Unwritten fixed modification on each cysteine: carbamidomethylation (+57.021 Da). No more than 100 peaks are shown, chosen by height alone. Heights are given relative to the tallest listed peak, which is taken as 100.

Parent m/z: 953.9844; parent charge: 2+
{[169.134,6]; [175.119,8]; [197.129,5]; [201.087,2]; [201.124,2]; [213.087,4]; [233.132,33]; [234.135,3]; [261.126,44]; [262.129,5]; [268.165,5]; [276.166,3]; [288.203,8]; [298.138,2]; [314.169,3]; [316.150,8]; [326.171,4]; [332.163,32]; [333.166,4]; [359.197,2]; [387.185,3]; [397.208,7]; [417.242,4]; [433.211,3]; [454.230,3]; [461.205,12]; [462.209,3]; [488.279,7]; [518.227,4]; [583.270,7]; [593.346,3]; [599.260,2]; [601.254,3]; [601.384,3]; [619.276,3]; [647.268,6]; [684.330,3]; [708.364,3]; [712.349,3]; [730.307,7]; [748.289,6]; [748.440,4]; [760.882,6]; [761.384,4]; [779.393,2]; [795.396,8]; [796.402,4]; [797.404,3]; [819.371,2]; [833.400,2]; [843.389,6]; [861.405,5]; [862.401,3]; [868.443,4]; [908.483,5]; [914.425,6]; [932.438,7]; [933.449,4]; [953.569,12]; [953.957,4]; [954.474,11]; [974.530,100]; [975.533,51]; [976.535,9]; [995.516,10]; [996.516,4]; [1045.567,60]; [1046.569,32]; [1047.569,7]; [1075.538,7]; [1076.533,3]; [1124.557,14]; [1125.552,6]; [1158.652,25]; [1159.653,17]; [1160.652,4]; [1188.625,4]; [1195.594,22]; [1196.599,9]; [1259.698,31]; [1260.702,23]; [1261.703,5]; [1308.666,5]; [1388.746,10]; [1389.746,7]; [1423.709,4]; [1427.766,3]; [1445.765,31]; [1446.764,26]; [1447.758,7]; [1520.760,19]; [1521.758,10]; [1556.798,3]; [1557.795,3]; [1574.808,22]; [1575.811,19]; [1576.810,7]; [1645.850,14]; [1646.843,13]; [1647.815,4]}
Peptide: LSDAPDIAESLSDFAVTR
ID confidence: 90%
Mods: none | Error: +11.7 ppm | Share of listed intensity explained: 17% | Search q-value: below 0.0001
Identified fragments:
175.12  y1
276.17  y2
593.35  y5
708.36  y6
795.40  y7
908.48  y8
995.52  y9
1124.56  y10
1195.59  y11
1308.67  y12
1423.71  y13
1520.76  y14
760.88  y14 2+
201.12  b2
316.15  b3
387.19  b4
599.26  b6
712.35  b7
298.14  b3-H2O
761.38  y14 2+ M+1
796.40  y7 M+1
797.40  y7 M+2
996.52  y9 M+1
1125.55  y10 M+1
1196.60  y11 M+1
1521.76  y14 M+1
Probable second peptide in the scan: M(ox)LAEGETLAPEFLAEIR, charge 2, m/z 953.48; its peaks: b2 261.13, y2 288.20, b3 332.16, y3 417.24, b4 461.21, y4 488.28, b5 518.23, b6 647.27, y6 748.44, b8 861.41, b9 932.44, y8 974.53, y9 1045.57, y10 1158.65, y11 1259.70, y12 1388.75, y13 1445.77, y14 1574.81, y15 1645.85

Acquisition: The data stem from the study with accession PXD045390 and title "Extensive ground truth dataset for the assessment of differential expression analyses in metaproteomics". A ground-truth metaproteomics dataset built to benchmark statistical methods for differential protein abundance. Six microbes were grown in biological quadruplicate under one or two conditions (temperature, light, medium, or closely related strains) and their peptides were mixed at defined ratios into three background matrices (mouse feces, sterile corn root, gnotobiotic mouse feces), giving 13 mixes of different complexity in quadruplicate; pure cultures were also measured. Proteins were digested with trypsin. Peptides were fragmented with HCD and the spectra were recorded on Orbitrap Exploris 480.